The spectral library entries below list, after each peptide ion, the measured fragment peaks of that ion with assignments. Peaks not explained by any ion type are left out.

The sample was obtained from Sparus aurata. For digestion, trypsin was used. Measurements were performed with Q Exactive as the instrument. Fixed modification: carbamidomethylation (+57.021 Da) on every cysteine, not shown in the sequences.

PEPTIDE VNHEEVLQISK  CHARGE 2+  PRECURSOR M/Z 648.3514
101.071 38 immonium Q
110.071 85 immonium H
129.102 68 y1-H2O
147.113 58 y1
216.134 39 y2-H2O
234.144 100 y2
347.227 30 y3
351.176 46 b3
541.795 55 y9 2+
542.297 73 y9 2+ 13C
588.369 37 y5
708.329 39 b6
821.412 36 b7
Estimated confidence: almost certain, 99%